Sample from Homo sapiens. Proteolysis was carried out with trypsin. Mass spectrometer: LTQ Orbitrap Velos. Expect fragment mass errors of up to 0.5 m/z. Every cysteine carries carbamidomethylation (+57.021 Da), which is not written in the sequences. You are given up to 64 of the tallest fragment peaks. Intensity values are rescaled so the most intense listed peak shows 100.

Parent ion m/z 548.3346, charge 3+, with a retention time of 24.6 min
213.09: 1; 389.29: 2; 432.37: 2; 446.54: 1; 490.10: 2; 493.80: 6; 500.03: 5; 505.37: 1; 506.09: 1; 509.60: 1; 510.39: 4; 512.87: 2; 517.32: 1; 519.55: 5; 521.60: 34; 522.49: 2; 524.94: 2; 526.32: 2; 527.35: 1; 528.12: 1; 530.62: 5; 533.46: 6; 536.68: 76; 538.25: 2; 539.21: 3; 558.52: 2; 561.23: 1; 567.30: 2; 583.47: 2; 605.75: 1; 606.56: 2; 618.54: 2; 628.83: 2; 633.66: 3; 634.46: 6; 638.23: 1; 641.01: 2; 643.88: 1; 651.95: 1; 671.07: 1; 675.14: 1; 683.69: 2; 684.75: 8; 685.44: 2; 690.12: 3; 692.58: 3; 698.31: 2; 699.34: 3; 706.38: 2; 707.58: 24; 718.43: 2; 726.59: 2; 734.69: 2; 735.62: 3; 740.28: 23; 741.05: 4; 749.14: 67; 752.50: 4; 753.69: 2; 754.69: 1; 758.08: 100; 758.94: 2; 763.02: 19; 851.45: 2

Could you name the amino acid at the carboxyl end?
K, that is, lysine.

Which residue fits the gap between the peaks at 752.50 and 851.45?
The interval measures 98.95 and matches valine (V), residue mass 99.07.

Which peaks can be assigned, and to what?
510.39 [y4], 519.55 [y8(2+)], 567.30 [b9(2+)], 692.58 [b11(2+)], 707.58 [y11(2+)], 740.28 [b12-18(2+)], 749.14 [b12(2+)], 752.50 [y6], 753.69 [y6 13C], 758.08 [y12(2+)], 851.45 [y7]

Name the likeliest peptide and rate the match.
KTFTKWVNKHLIK [99%]

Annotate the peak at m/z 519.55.
You are looking at y8(2+) at m/z 519.55, which corresponds to the last 8 residues (WVNKHLIK), charge 2+.

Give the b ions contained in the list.
b9, b11 and b12.

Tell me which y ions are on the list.
y4, y6, y7, y8, y11 and y12.